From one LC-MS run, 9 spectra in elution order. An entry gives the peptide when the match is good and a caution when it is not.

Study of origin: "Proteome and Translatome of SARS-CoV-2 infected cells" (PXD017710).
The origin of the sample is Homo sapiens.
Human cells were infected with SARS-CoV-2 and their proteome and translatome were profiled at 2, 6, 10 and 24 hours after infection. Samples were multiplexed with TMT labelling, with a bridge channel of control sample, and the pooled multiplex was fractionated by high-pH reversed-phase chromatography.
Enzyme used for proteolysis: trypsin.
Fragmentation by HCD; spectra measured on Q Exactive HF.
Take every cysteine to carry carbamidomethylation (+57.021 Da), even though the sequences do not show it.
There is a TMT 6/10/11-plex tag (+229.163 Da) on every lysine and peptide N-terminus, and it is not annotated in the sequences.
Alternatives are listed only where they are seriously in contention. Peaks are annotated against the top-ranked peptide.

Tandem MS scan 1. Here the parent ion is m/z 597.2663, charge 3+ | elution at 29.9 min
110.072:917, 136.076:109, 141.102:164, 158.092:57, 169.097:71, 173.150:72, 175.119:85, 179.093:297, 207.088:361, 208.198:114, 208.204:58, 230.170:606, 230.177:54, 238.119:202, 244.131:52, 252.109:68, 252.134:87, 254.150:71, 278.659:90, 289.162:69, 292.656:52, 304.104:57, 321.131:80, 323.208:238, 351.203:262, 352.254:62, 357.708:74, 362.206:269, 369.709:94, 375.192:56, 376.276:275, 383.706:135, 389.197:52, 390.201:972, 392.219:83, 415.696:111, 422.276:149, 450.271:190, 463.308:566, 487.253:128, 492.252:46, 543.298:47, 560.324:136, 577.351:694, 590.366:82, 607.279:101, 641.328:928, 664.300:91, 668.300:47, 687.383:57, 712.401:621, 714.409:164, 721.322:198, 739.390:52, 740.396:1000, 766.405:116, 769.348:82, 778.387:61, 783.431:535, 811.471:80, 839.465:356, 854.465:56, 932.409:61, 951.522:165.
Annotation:
175.119  y1
289.162  y2
668.300  y5
769.348  y6
932.409  y7
492.252  b2
607.279  b3
664.300  b4
721.322  b5
158.092  y1-NH3
110.072  imm H
136.076  imm Y
230.170  cleaved tag
Proposed sequence: MMN[Deamidated]GGHYTYSENR [good]
Mods: deamidation on N3
Calculated mass: 1788.7762 Da
Bonds covered: 9 of 12
Order taken from the database: M1-M2, Y9-E11

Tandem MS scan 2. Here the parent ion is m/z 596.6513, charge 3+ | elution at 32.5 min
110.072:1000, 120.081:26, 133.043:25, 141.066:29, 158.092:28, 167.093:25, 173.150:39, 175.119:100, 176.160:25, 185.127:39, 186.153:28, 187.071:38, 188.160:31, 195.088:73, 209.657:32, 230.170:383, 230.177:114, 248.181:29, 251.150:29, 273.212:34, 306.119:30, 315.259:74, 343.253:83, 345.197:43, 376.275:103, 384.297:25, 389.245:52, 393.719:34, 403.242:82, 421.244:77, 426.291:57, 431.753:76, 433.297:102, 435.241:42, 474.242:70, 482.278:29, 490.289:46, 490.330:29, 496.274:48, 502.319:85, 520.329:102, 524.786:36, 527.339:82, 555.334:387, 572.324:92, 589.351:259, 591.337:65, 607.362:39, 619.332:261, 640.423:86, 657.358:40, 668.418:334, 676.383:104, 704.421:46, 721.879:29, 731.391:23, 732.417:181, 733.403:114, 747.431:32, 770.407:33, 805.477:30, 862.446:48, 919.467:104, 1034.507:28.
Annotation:
376.275  y1
433.297  y2
520.329  y3
589.351  y4
676.383  y5
733.403  y6
862.446  y7
919.467  y8
343.253  b1
490.289  b2
619.332  b3
732.417  b4
435.241  b5²⁺
502.319  y3-H2O
572.324  y4-NH3
426.291  b2-CH4SO
555.334  b3-CH4SO
668.418  b4-CH4SO
805.477  b5-CH4SO
315.259  a1
591.337  a3
704.421  a4
167.093  int(HG-CO)
187.071  int(GE)
195.088  int(HG)
251.150  int(LH)
110.072  imm H
230.170  cleaved tag
Proposed sequence: LM[Oxidation]ELHGEGSS[Dehydrated]SGK [tentative] / LM[Oxidation]ELHGEGS[Dehydrated]SSGK [speculative] / LM[Oxidation]ELHGEGSSS[Dehydrated]GK [speculative]
These differ only in where the modification sits.

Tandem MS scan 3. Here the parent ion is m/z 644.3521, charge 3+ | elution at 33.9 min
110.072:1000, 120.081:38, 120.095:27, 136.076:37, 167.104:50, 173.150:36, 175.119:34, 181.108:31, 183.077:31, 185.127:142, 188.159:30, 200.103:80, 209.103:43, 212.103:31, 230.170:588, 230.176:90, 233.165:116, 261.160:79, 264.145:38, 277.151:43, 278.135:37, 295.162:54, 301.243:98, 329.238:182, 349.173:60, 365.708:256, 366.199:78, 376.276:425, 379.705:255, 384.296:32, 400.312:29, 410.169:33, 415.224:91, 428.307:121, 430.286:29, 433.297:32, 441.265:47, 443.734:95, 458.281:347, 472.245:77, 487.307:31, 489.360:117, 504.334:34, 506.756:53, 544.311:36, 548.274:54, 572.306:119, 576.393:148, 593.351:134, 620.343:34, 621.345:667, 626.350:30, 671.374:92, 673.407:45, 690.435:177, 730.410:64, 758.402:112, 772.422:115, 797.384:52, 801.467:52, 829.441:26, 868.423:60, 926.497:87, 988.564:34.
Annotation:
376.276  y1
489.360  y2
576.393  y3
690.435  y4
988.564  y7
329.238  b1
458.281  b2
621.345  b3
758.402  b4
379.705  b4²⁺
829.441  b5
415.224  b5²⁺
443.734  b6²⁺
472.245  b7²⁺
506.756  b8²⁺
673.407  y4-NH3
801.467  y5-NH3
548.274  b9-H2O²⁺
301.243  a1
430.286  a2
593.351  a3
730.410  a4
181.108  int(HA-CO)
209.103  int(HA)
110.072  imm H
136.076  imm Y
230.170  cleaved tag
Proposed sequence: VEYHAGGS[Dehydrated]TQNSIK [good]
Mods: dehydration on S8
Calculated mass: 1930.0314 Da
Bonds covered: 12 of 13
Order taken from the database: T9-Q10

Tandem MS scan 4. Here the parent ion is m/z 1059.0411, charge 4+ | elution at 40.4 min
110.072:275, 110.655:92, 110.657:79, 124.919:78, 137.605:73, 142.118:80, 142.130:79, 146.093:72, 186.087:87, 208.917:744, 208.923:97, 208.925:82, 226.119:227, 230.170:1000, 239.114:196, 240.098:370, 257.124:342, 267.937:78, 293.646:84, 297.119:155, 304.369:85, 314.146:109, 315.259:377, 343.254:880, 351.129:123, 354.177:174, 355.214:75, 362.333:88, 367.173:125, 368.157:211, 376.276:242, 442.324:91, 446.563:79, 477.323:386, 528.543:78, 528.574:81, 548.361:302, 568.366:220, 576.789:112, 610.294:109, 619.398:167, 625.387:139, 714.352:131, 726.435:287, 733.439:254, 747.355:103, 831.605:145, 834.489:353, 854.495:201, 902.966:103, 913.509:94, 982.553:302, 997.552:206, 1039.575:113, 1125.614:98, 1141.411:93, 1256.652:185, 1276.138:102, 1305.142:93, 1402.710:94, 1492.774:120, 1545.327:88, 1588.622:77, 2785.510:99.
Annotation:
376.276  y1
477.323  y2
548.361  y3
619.398  y4
733.439  y5
834.489  y6
997.552  y7
1125.614  y8
1256.652  y9
1492.774  y11
902.966  y14²⁺
1276.138  y20²⁺
343.254  b1
568.366  b3
625.387  b4
726.435  b5
854.495  b6
982.553  b7
1039.575  b8
315.259  a1
186.087  int(QG)
226.119  int(PQ)
257.124  int(QQ)
314.146  int(QQG)
354.177  int(QQP)
610.294  int(PQQQQ)
747.355  int(PQQQQH)
110.072  imm H
230.170  cleaved tag
Proposed sequence: IPQGTQQGQQQQQPQQQQHPSQHVMQYTNAATK selected as M+3 [firm]
Mods: only the fixed ones
Calculated mass: 4229.1190 Da
Bonds covered: 19 of 32
Order taken from the database: P2-Q3, P14-H19, P20-Q22, H23-V24

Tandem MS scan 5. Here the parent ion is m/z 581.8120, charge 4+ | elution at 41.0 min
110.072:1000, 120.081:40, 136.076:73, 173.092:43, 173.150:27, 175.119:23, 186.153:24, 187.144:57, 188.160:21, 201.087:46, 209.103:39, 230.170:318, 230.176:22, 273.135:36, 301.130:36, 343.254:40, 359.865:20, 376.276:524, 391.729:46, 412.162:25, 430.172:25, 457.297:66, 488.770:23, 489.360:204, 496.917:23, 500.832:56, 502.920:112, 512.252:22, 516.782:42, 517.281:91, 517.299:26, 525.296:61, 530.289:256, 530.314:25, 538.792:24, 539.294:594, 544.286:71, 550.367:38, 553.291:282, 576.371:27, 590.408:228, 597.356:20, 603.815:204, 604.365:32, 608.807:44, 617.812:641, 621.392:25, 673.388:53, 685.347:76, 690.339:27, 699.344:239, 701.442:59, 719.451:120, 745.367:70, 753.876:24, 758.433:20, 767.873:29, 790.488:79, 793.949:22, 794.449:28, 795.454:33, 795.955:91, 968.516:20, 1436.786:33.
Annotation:
376.276  y1
489.360  y2
590.408  y3
719.451  y4
790.488  y5
343.254  b1
457.297  b2
604.365  b3
673.388  b4
968.516  b7
553.291  b8²⁺
617.812  b9²⁺
699.344  b10²⁺
767.873  b11²⁺
512.252  b11³⁺
701.442  y4-H2O
544.286  b8-H2O²⁺
608.807  b9-H2O²⁺
690.339  b10-H2O²⁺
576.371  a3
173.092  int(AE-CO)
201.087  int(AE)
209.103  int(HA)
273.135  int(YH-CO)
301.130  int(YH)
412.162  int(HEY-H2O)
430.172  int(HEY)
110.072  imm H
120.081  imm F
136.076  imm Y
230.170  cleaved tag
Proposed sequence: LNFS[Dehydrated]HGTHEYHAETIK [fair] / LNFSHGT[Dehydrated]HEYHAETIK [speculative]
These differ only in where the modification sits.

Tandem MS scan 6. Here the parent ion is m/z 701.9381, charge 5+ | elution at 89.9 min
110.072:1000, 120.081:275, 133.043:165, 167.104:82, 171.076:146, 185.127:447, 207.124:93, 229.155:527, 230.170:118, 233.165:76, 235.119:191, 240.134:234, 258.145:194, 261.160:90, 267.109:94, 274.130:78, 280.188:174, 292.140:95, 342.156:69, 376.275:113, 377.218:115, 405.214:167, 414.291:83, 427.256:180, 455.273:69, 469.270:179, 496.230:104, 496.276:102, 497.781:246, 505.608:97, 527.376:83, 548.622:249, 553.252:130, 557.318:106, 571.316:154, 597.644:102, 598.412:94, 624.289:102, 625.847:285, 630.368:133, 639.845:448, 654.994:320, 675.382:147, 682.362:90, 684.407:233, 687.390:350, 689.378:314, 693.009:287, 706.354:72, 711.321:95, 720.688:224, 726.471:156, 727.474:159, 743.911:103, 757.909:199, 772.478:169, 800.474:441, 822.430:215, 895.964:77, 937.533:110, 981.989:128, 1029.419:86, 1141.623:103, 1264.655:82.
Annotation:
229.155  y2
630.368  b4
687.390  b5
800.474  b6
937.533  b7
469.270  b7²⁺
497.781  b8²⁺
1141.623  b9
571.316  b9²⁺
639.845  b10²⁺
689.378  b11²⁺
757.909  b12²⁺
505.608  b12³⁺
822.430  b13²⁺
548.622  b13³⁺
895.964  b14²⁺
597.644  b14³⁺
981.989  b16²⁺
654.994  b16³⁺
693.009  b17³⁺
772.478  a6
207.124  int(PH-CO)
235.119  int(PH)
267.109  int(HE)
292.140  int(GPH)
342.156  int(HGF)
496.230  int(PHFN)
110.072  imm H
120.081  imm F
133.043  imm C(cam)
230.170  cleaved tag
Proposed sequence: GLTEGLHGFHVHEFGDNTAGCTSAGPHFNPL [good]
Mods: only the fixed ones
Calculated mass: 3504.6472 Da
Bonds covered: 14 of 30
Termini: one end was not made by the enzyme
Order taken from the database: G1-E4, G15-D16, T18-N29, P30-L31

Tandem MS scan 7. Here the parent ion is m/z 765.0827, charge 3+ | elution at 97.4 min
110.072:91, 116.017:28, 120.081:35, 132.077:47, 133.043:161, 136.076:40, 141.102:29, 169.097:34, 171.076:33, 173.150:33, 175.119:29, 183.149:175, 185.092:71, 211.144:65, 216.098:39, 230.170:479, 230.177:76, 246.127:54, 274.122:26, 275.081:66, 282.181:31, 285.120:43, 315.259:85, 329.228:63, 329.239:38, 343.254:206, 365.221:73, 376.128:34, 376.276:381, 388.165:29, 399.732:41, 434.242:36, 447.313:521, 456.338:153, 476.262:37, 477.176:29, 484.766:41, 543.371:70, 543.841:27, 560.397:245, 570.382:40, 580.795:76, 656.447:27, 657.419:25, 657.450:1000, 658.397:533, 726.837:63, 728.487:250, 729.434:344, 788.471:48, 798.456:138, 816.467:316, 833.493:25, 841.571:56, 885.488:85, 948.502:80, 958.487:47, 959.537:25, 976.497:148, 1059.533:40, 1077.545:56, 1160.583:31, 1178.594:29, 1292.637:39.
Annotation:
376.276  y1
447.313  y2
560.397  y3
657.450  y4
329.228  y4²⁺
728.487  y5
841.571  y6
343.254  b1
456.338  b2
543.371  b3
658.397  b4
729.434  b5
816.467  b6
976.497  b7
1077.545  b8
1178.594  b9
1292.637  b10
798.456  b6-H2O
958.487  b7-H2O
1059.533  b8-H2O
1160.583  b9-H2O
315.259  a1
788.471  a6
948.502  a7
141.102  int(AP-CO)
169.097  int(AP)
183.149  int(PL-CO)
211.144  int(PL)
216.098  int(TN)
246.127  int(CL-CO)
274.122  int(CL)
275.081  int(NC)
282.181  int(LAP)
376.128  int(TNC)
388.165  int(NCL)
477.176  int(CTTN)
133.043  imm C(cam)
230.170  cleaved tag
Proposed sequence: IISN[Deamidated]ASCTTNCLAPLAK [firm]
Mods: deamidation on N4
Calculated mass: 2292.2223 Da
Bonds covered: 16 of 16
Order taken from the database: none

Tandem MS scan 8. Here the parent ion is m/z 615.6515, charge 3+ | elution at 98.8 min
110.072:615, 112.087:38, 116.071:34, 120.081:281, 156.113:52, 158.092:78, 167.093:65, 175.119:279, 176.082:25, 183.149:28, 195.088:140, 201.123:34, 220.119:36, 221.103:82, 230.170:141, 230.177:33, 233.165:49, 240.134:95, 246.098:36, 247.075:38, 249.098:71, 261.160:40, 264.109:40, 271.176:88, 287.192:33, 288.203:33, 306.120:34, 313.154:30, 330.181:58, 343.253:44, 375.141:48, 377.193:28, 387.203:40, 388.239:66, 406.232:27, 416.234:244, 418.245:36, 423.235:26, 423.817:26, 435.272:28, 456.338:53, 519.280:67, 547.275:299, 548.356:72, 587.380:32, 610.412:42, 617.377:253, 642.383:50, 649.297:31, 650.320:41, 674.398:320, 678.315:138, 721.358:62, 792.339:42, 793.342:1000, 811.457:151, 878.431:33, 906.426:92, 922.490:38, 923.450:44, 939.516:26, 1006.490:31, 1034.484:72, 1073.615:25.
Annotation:
175.119  y1
288.203  y2
435.272  y3
548.356  y4
617.377  y5
674.398  y6
811.457  y7
406.232  y7²⁺
939.516  y8
287.192  b1
416.234  b2
547.275  b3
678.315  b4
793.342  b5
906.426  b6
1034.484  b7
649.297  b10²⁺
158.092  y1-NH3
271.176  y2-NH3
418.245  y3-NH3
922.490  y8-NH3
388.239  a2
519.280  a3
650.320  a4
878.431  a6
1006.490  a7
167.093  int(HG-CO)
195.088  int(HG)
233.165  int(LF-CO)
240.134  int(GS[Dehydrated]L)
246.098  int(HGS[Dehydrated]-H2O)
247.075  int(MD)
261.160  int(LF)
264.109  int(HGS[Dehydrated])
330.181  int(S[Dehydrated]LF)
377.193  int(HGS[Dehydrated]L)
387.203  int(GS[Dehydrated]LF)
110.072  imm H
112.087  imm R-NH3
120.081  imm F
230.170  cleaved tag
Proposed sequence: GEMMDLQHGS[Dehydrated]LFLR [good]
Mods: dehydration on S10
Calculated mass: 1843.9276 Da
Bonds covered: 13 of 13
Order taken from the database: none

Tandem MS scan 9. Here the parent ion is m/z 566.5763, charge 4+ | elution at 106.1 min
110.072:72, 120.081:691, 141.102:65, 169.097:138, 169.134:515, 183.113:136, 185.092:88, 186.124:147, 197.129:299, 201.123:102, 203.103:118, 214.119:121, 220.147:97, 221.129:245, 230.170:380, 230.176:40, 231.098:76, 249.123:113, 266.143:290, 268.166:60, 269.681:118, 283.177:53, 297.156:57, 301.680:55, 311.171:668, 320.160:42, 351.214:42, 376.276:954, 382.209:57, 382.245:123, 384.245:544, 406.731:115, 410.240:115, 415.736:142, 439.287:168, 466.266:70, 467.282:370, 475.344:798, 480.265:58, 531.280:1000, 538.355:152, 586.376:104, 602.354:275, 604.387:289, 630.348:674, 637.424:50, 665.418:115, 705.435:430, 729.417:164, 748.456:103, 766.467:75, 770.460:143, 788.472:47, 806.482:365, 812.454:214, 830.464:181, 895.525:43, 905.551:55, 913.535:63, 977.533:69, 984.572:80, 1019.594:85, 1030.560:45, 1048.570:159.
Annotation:
376.276  y1
475.344  y2
604.387  y3
705.435  y4
806.482  y5
905.551  y6
1019.594  y7
384.245  b2
531.280  b3
630.348  b4
729.417  b5
830.464  b6
977.533  b7
1048.570  b8
586.376  y3-H2O
788.472  y5-H2O
467.282  b3-CH4SO
665.418  b5-CH4SO
766.467  b6-CH4SO
812.454  b6-H2O
913.535  b7-CH4SO
984.572  b8-CH4SO
1030.560  b8-H2O
602.354  a4
141.102  int(AP-CO)
169.097  int(AP)
169.134  int(PV-CO)
183.113  int(VT-H2O)
185.092  int(TT-H2O)
186.124  int(VN-CO)
197.129  int(PV)
201.123  int(VT)
203.103  int(TT)
214.119  int(VN)
221.129  int(TF-CO)
231.098  int(TE)
249.123  int(TF)
268.166  int(APV)
311.171  int(PVN)
320.160  int(TFA)
382.209  int(APVN)
410.240  int(PVNV)
120.081  imm F
230.170  cleaved tag
Proposed sequence: PGM[Oxidation]VVTFAPVNVTTEVK [good] / P[Oxidation]GMVVTFAPVNVTTEVK [speculative]
These differ only in where the modification sits.
Mods: oxidation on M3
Calculated mass: 2262.2699 Da
Bonds covered: 14 of 16
Order taken from the database: P1-G2, P9-V10